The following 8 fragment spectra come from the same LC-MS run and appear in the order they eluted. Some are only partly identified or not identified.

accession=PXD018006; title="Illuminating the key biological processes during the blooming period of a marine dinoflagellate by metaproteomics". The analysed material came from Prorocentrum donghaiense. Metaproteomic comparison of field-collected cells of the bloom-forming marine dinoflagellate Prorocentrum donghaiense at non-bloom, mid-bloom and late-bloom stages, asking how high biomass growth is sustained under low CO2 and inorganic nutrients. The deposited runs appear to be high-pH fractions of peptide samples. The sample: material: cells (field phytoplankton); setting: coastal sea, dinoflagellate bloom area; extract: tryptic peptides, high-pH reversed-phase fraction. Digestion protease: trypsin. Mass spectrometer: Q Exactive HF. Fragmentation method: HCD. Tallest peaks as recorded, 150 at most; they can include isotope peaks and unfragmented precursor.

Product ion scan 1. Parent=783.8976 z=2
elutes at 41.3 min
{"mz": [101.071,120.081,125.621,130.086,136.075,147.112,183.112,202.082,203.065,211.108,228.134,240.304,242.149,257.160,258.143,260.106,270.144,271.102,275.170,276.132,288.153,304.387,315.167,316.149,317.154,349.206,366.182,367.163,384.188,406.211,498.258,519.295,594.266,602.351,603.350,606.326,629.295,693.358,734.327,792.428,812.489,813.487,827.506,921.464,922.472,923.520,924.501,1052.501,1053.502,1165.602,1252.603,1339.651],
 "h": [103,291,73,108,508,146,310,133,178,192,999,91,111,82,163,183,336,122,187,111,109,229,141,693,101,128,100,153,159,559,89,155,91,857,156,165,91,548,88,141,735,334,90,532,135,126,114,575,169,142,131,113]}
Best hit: no reliable match

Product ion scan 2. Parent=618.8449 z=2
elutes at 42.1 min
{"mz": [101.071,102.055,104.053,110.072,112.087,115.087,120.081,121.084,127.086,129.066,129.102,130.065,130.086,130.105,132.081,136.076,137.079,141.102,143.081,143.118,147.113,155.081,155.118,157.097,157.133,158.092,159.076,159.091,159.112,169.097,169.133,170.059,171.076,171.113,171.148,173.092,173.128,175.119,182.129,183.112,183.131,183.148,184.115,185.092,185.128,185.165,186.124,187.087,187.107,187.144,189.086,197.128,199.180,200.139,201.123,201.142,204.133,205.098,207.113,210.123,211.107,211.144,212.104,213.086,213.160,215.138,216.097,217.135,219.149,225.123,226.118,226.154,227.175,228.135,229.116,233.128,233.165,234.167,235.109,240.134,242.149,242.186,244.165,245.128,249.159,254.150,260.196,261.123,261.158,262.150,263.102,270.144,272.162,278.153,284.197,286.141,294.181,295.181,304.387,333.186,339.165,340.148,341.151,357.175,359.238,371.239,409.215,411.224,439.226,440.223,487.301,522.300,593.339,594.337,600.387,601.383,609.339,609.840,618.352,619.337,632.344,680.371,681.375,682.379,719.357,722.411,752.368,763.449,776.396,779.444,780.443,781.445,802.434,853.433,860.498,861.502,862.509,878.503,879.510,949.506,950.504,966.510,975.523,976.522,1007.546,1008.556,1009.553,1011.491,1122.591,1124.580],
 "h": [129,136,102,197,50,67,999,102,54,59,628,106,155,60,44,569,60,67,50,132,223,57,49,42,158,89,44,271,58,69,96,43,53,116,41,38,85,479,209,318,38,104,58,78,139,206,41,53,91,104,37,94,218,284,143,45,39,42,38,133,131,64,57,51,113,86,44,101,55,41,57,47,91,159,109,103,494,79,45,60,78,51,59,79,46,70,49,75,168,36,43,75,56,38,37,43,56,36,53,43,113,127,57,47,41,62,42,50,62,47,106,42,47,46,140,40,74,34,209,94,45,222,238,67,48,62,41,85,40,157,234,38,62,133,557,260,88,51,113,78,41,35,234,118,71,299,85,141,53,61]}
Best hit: QVEVVSALFSR picked at isotope +2 (prob. 99%)
Bonds covered: 9 of 10; Residues the ladder does not order: Q1-V2
Peak labels: 120.081 immonium F, 860.498 y8-H2O, 175.119 y1, 1008.556 y9 13C, 200.139 a2, 861.502 y8-H2O 13C, 681.375 y6 13C, 780.443 y7 13C, 680.371 y6, 228.135 b2, 779.444 y7, 102.055 immonium E, 210.123 b2-H2O, 211.107 b2-NH3, 101.071 a1, 340.148 b3-NH3, 339.165 b3-H2O, 879.510 y8 13C, 121.084 immonium F 13C, 158.092 y1-NH3, 862.509 y8-H2O 13C2, 1009.553 y9 13C2, 245.128 y2-NH3, 609.339 precursor-NH3²⁺, 1007.546 y9, 254.150 internal SAL-H2O, 682.379 y6 13C2, 341.151 b3-NH3 13C, 272.162 internal SAL, 878.503 y8, 112.087 immonium R-NH3, 357.175 b3, 593.339 y5, 594.337 y5 13C, 201.142 a2 13C, 522.300 y4, 409.215 y3, 781.445 y7 13C2, 262.150 y2, 609.840 precursor-NH3²⁺ 13C

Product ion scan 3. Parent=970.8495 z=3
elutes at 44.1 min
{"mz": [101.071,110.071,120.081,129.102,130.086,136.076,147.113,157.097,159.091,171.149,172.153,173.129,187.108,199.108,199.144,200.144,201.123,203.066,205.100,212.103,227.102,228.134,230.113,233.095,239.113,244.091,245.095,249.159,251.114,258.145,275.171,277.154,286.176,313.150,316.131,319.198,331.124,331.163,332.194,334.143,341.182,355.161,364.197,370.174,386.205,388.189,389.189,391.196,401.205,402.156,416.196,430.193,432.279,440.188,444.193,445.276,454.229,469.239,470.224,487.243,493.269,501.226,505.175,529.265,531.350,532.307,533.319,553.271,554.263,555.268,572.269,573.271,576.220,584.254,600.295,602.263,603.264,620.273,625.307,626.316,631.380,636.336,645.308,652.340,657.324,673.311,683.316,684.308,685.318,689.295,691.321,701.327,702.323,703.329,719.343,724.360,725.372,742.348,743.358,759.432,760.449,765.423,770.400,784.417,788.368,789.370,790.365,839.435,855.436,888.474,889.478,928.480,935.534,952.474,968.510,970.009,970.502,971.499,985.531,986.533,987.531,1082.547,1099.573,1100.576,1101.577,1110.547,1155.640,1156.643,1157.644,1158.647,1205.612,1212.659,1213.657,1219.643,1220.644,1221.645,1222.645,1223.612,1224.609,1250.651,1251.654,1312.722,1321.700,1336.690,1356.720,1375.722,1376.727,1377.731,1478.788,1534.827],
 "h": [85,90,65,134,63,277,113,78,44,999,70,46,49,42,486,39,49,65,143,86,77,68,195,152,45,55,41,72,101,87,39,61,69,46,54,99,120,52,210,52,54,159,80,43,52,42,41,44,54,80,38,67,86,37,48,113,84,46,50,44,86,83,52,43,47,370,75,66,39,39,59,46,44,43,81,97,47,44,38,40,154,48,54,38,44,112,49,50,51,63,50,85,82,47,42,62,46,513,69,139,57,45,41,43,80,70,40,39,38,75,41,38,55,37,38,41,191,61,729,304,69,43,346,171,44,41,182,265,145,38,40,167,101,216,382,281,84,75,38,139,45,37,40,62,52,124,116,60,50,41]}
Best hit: VVSDQAGLLVHTSNLYLNPEQVSLGQK picked at isotope +1 (prob. 95%)
Bonds covered: 20 of 26; Residues the ladder does not order: L9-T12, S13-L15
Peak labels: 171.149 a2, 985.531 y9, 199.144 b2, 1220.644 b12, 532.307 y5, 1099.573 y10, 986.533 y9 13C, 1221.645 b12 13C, 136.076 immonium Y, 332.194 y3, 1155.640 y21²⁺, 1100.576 y10 13C, 1212.659 y11, 355.161 internal PEQ, 631.380 y6, 759.432 y7, 129.102 y1-H2O, 1375.722 y12, 331.124 internal SDQ, 1376.727 y12 13C, 445.276 y4, 147.113 y1, 1213.657 y11 13C, 110.071 immonium H, 258.145 y2-NH3, 212.103 internal NP, 493.269 y9²⁺, 101.071 immonium Q, 454.229 internal LNPE, 1222.645 b12 13C2, 600.295 b6, 227.102 internal PE, 888.474 y8, 249.159 internal LY-CO, 172.153 a2 13C, 987.531 y9 13C2, 286.176 b3, 228.134 internal NL, 430.193 internal VSDQ, 203.066 internal SD, 130.086 y1-NH3, 277.154 internal LY, 1377.731 y12 13C2, 244.091 internal DQ, 401.205 b4, 386.205 internal SLGQ, 187.108 internal VS, 201.123 internal SL, 173.129 internal SL-CO, 239.113 internal HT, 1101.577 y10 13C2, 391.196 internal NLY, 657.324 b7, 529.265 b5, 1082.547 y10-NH3, 199.108 internal PE-CO, 770.400 b8, 889.478 y8 13C, 1534.827 b15, 275.171 y2, 968.510 y9-NH3, 440.188 internal HTSN

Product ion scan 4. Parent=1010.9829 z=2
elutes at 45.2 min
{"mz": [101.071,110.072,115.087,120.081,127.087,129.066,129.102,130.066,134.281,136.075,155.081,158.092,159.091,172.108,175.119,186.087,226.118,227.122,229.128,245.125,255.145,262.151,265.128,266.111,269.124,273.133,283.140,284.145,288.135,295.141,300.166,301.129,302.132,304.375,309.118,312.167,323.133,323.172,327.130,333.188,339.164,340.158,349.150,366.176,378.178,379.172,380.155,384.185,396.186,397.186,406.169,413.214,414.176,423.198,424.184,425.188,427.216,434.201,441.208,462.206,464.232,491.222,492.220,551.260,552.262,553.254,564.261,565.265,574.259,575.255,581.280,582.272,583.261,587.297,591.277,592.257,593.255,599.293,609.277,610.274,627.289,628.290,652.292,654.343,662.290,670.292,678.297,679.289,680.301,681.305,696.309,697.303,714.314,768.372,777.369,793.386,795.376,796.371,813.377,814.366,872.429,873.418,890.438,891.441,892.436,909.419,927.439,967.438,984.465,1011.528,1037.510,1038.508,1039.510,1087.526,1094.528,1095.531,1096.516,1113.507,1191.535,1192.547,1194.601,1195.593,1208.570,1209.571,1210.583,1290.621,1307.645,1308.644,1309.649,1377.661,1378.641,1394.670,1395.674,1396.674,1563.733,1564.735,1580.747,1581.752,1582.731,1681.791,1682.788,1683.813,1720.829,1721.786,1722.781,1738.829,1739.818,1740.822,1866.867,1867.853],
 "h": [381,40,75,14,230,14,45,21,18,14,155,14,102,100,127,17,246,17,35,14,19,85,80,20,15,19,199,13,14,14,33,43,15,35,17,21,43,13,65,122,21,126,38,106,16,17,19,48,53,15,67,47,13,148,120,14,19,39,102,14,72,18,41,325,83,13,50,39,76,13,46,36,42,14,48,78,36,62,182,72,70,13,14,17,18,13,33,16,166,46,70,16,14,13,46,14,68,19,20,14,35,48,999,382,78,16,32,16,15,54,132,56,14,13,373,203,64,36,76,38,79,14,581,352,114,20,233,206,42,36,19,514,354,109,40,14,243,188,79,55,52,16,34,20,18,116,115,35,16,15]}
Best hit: GPQGTWSVNGFPIESMASR (prob. 75%)
Peak labels: 890.438 y8, 1208.570 y11, 1394.670 y13, 891.441 y8 13C, 101.071 immonium Q, 1094.528 y10, 1395.674 y13 13C, 1209.571 y11 13C, 551.260 y5, 226.118 internal PQ, 1580.747 y14, 1307.645 y12, 127.087 a2, 1308.644 y12 13C, 1095.531 y10 13C, 283.140 b3, 1581.752 y14 13C, 609.277 b6-H2O, 680.301 y6, 155.081 b2, 423.198 b5-H2O, 1037.510 y9, 175.119 y1, 340.158 b4, 333.188 y3, 424.184 b5-NH3, 1738.829 y16, 1739.818 y16 13C, 1210.583 y11 13C2, 1396.674 y13 13C2, 441.208 b5, 159.091 immonium W, 262.151 y2, 552.262 y5 13C, 265.128 b3-H2O, 1191.535 y11-NH3, 464.232 y4, 627.289 b6, 696.309 b7-H2O, 795.376 b8-H2O, 599.293 a6, 1038.508 y9 13C, 1681.791 y15, 1682.788 y15 13C, 384.185 internal PQGT, 873.418 y8-NH3, 413.214 a5, 681.305 y6 13C, 323.133 b4-NH3, 1309.649 y12 13C2, 1563.733 y14-NH3, 1192.547 y11-NH3 13C, 1377.661 y13-NH3, 1113.507 b11-H2O, 872.429 y8-H2O, 1740.822 y16 13C2, 1720.829 y16-H2O, 927.439 b9, 312.167 a4, 813.377 b8, 1721.786 y16-NH3, 266.111 b3-NH3, 1290.621 y12-NH3, 255.145 a3, 427.216 internal PIES, 662.290 y6-H2O, 1722.781 y16-NH3 13C, 227.122 internal PQ 13C, 186.087 internal QG, 697.303 b7-NH3, 1866.867 y17, 967.438 b10-NH3, 909.419 b9-H2O, 984.465 b10, 714.314 b7, 120.081 immonium F, 1564.735 y14-NH3 13C, 793.386 y7, 245.125 y2-NH3, 158.092 y1-NH3, 288.135 internal TW, 425.188 b5-NH3 13C, 1039.510 y9 13C2, 284.145 b3 13C, 628.290 b6 13C

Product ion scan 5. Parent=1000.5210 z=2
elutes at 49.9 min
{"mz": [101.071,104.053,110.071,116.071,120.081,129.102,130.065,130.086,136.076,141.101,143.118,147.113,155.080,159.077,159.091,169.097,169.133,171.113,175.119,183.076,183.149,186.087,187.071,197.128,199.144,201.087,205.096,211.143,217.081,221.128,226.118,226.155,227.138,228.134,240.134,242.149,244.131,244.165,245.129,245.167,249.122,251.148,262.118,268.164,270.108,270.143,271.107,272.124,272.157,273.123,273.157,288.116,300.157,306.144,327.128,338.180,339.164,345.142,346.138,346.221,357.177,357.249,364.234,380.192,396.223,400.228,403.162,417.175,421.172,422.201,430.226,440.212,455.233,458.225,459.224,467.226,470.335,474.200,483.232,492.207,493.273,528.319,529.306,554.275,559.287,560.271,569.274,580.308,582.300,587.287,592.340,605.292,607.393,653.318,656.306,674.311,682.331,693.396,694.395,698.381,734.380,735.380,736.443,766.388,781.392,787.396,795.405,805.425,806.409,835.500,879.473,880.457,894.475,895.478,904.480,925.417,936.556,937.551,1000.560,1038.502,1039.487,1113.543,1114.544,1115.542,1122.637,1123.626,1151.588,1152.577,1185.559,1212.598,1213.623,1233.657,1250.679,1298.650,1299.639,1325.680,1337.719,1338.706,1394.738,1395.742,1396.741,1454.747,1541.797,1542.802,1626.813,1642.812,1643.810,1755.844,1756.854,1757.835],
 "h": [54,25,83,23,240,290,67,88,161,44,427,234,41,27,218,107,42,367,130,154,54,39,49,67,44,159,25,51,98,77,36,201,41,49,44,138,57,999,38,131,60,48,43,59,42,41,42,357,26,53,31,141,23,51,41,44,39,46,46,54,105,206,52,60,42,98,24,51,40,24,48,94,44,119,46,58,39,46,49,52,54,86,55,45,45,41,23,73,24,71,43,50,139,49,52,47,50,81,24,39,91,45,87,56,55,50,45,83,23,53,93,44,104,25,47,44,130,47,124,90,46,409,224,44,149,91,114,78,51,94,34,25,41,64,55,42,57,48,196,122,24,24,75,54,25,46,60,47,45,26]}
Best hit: GIADTFGSQWTVEHLLPK picked at isotope +1 (prob. 99%)
Bonds covered: 16 of 17; Residues the ladder does not order: G1-I2
Peak labels: 244.165 y2, 143.118 a2, 171.113 b2, 129.102 y1-H2O, 120.081 immonium F, 147.113 y1, 159.091 immonium W, 357.249 y3, 226.155 y2-H2O, 1394.738 y12, 1122.637 y9, 288.116 internal ADT, 607.393 y5, 242.149 b3, 245.167 y2 13C, 936.556 y8, 1395.742 y12 13C, 458.225 b5, 357.177 b4, 217.081 internal DT, 440.212 b5-H2O, 130.086 y1-NH3, 736.443 y6, 110.071 immonium H, 221.128 internal TF-CO, 1541.797 y13, 587.287 b6-H2O, 249.122 internal TF, 380.192 internal EHL, 467.226 internal TVEH, 1337.719 y11, 493.273 internal EHLL, 101.071 immonium Q, 1542.802 y13 13C, 183.149 internal LP-CO, 835.500 y7, 364.234 internal HLL, 211.143 internal LP, 306.144 internal TFG, 605.292 b6, 187.071 internal AD, 251.148 internal HL, 430.226 a5, 937.551 y8 13C, 459.224 b5 13C, 270.108 internal ADT-H2O, 1250.679 y10, 227.138 y2-NH3, 421.172 internal DTFG, 339.164 b4-H2O, 470.335 y4, 159.077 internal AD-CO, 205.096 internal FG, 1233.657 y10-NH3, 1396.741 y12 13C2, 300.157 internal IAD

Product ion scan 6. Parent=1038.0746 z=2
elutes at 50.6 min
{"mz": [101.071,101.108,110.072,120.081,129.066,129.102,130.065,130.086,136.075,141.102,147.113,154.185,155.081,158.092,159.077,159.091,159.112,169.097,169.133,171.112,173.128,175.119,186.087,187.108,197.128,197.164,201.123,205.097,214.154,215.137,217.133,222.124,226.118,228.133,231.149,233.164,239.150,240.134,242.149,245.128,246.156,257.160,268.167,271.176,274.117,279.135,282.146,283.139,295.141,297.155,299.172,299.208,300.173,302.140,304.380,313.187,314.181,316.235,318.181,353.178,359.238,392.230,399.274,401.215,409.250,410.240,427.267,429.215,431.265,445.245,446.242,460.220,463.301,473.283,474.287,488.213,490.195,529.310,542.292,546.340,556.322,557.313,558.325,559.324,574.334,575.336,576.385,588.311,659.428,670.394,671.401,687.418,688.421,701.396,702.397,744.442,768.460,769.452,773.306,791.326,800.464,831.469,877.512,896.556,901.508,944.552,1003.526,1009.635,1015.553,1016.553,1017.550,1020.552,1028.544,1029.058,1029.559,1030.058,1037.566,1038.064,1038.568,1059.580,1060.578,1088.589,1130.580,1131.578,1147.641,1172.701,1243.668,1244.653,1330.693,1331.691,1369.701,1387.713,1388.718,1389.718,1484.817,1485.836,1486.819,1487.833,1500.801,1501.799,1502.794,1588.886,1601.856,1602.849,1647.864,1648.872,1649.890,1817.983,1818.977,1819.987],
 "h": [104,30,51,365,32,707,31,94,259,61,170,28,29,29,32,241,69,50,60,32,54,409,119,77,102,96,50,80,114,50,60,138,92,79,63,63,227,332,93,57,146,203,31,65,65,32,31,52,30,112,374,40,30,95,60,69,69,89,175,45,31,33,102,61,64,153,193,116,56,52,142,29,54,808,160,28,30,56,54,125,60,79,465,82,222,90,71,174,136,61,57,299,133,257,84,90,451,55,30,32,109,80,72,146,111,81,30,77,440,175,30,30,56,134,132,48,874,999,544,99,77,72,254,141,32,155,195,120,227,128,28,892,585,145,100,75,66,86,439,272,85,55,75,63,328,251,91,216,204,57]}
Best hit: KQGLFLGSLDNTVLDNIAR picked at isotope +1 (prob. 99%)
Bonds covered: 17 of 18; Residues the ladder does not order: K1-Q2
Peak labels: 1038.064 precursor²⁺ 13C, 1387.713 y13, 1037.566 precursor²⁺, 473.283 y4, 1388.718 y13 13C, 1038.568 precursor²⁺ 13C2, 1015.553 y9, 1500.801 y14, 175.119 y1, 299.172 internal QGL, 120.081 immonium F, 240.134 b2-NH3, 1647.864 y15, 687.418 b6, 1501.799 y14 13C, 701.396 y6, 1130.580 y10, 1648.872 y15 13C, 239.150 b2-H2O, 1330.693 y12, 574.334 b5, 1817.983 y17, 1818.977 y17 13C, 257.160 b2, 1243.668 y11, 427.267 b4, 1016.553 y9 13C, 318.181 internal GLF, 588.311 y5, 474.287 y4 13C, 410.240 b4-NH3, 246.156 y2, 1389.718 y13 13C2, 446.242 internal QGLF, 1131.578 y10 13C, 1029.058 precursor-NH3²⁺, 688.421 b6 13C, 1029.559 precursor-NH3²⁺ 13C, 1331.691 y12 13C, 546.340 a5, 186.087 internal QG, 297.155 b3-NH3, 901.508 y8, 800.464 y7, 101.071 immonium Q, 399.274 a4, 1059.580 b10, 744.442 b7, 575.336 b5 13C, 1487.833 b14 13C, 1502.794 y14 13C2, 702.397 y6 13C, 944.552 b9, 831.469 b8, 557.313 b5-NH3, 228.133 internal NI, 1060.578 b10 13C, 1601.856 b15, 314.181 b3, 1486.819 b14, 409.250 b4-H2O, 1602.849 b15 13C, 670.394 b6-NH3, 556.322 b5-H2O, 671.401 b6-NH3 13C, 1819.987 y17 13C2, 431.265 internal GLFL, 173.128 internal SL-CO, 201.123 internal SL, 1030.058 precursor-NH3²⁺ 13C2, 171.112 internal GL, 359.238 y3, 101.108 a1, 300.173 internal QGL 13C, 1017.550 y9 13C2, 158.092 y1-NH3, 1369.701 y13-H2O

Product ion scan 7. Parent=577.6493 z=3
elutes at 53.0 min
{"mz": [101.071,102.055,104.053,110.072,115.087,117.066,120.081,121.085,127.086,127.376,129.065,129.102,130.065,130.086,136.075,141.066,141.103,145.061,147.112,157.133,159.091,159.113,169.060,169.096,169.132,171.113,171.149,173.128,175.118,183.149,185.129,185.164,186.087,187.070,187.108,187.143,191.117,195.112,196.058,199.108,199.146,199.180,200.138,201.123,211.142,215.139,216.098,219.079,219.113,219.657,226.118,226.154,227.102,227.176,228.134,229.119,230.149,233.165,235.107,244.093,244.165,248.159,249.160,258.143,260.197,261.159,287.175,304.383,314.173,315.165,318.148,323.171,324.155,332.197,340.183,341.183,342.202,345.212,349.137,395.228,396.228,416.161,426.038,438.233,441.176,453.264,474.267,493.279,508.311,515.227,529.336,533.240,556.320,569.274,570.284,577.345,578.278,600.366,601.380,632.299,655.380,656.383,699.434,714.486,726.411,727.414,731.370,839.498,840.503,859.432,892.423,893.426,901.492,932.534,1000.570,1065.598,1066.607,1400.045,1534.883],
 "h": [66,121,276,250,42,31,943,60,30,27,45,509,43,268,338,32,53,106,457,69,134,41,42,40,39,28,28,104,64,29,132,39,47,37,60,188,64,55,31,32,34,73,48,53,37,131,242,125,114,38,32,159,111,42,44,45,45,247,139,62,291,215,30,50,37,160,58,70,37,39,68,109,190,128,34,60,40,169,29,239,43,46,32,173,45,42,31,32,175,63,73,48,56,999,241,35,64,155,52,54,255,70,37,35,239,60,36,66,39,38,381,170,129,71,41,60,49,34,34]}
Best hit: KPDPMPPELAFLFTK (prob. 90%)
Bonds covered: 12 of 14; Residues the ladder does not order: K1-P2, P7-E8
Peak labels: 569.274 b5, 120.081 immonium F, 129.102 y1-H2O, 147.112 y1, 892.423 b8, 104.053 immonium M, 130.086 y1-NH3, 655.380 y5, 233.165 internal FL-CO, 395.228 y3, 726.411 y6, 248.159 y2, 324.155 b3-NH3, 508.311 y4, 438.233 b4, 893.426 b8 13C, 261.159 internal FL, 226.154 b2, 185.129 internal LA, 332.197 internal LAF, 102.055 immonium E, 219.113 internal AF, 227.102 internal PE, 323.171 b3-H2O, 656.383 y5 13C, 157.133 internal LA-CO, 839.498 y7, 191.117 internal AF-CO, 341.183 b3, 121.085 immonium F 13C, 727.414 y6 13C, 1065.598 y9, 195.112 internal PP, 1066.607 y9 13C, 441.176 internal PDPM, 230.149 y2-H2O, 396.228 y3 13C, 840.503 y7 13C, 314.173 internal ELA, 199.108 internal PE-CO, 249.160 y2 13C

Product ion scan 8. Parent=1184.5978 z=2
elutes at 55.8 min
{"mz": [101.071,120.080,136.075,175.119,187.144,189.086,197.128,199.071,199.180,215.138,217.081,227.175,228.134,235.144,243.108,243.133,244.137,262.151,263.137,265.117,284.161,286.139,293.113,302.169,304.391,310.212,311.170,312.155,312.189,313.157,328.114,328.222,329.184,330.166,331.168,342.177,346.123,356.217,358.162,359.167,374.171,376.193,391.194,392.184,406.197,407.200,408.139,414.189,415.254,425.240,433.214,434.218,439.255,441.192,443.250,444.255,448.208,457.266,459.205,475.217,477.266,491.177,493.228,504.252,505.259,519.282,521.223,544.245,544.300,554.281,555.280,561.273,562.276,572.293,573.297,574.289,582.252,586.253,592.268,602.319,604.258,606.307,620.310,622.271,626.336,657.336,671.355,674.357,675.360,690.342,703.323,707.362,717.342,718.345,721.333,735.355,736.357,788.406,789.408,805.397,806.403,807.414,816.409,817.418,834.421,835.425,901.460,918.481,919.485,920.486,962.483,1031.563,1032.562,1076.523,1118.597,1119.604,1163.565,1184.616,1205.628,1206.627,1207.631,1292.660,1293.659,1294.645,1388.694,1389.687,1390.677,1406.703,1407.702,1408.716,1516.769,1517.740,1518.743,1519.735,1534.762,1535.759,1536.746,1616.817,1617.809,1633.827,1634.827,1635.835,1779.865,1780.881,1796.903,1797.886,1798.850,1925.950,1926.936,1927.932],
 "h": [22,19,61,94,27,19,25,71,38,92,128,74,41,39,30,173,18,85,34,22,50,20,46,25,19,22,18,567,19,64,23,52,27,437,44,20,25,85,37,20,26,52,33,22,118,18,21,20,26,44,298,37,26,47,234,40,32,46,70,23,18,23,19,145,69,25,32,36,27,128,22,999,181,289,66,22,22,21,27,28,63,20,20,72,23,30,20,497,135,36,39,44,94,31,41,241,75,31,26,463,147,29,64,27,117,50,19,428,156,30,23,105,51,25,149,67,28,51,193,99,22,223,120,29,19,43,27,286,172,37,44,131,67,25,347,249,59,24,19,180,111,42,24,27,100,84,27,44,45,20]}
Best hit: DTLLEYVQP(+15.99)SSSILMLGAGNSR picked at isotope +1 (prob. 99%)
Bonds covered: 20 of 21; Residues the ladder does not order: D1-T2
Peak labels: 561.273 y6, 312.155 b3-H2O, 674.357 y7, 805.397 y8, 330.166 b3, 918.481 y9, 433.214 y4, 572.293 b5, 735.355 b6, 443.250 b4, 1292.660 y13, 1205.628 y12, 562.276 y6 13C, 243.133 internal LE, 919.485 y9 13C, 1118.597 y11, 806.403 y8 13C, 504.252 y5, 675.360 y7 13C, 217.081 b2, 554.281 b5-H2O, 1293.659 y13 13C, 406.197 internal LEY, 834.421 b7, 1031.563 y10, 1206.627 y12 13C, 175.119 y1, 717.342 b6-H2O, 215.138 internal TL, 356.217 internal LLE, 262.151 y2, 736.357 b6 13C, 227.175 internal LL, 199.071 b2-H2O, 505.259 y5 13C, 1119.604 y11 13C, 573.297 b5 13C, 816.409 b7-H2O, 313.157 b3-H2O 13C, 136.075 immonium Y, 376.193 y3, 328.222 internal TLL, 1032.562 y10 13C, 835.425 b7 13C, 457.266 internal TLLE, 293.113 internal EY, 425.240 b4-H2O, 331.168 b3 13C, 707.362 a6, 1389.687 y14-NH3 13C, 228.134 internal VQ, 444.255 b4 13C, 235.144 internal YV-CO, 199.180 internal LL-CO, 434.218 y4 13C, 544.245 y6-NH3, 263.137 internal YV, 391.194 internal YVQ, 718.345 b6-H2O 13C, 920.486 y9 13C2, 243.108 internal AGN, 657.336 y7-NH3, 544.300 a5, 187.144 internal TL-CO, 817.418 b7-H2O 13C, 415.254 a4, 374.171 internal EYV-H2O, 519.282 internal LLEY, 197.128 internal TL-H2O, 302.169 a3, 962.483 b8, 1207.631 y12 13C2, 555.280 b5-H2O 13C, 310.212 internal TLL-H2O, 265.117 internal EY-CO, 392.184 internal EYV, 101.071 immonium Q, 1388.694 y14-NH3, 189.086 a2, 901.460 y9-NH3, 407.200 internal LEY 13C, 244.137 internal LE 13C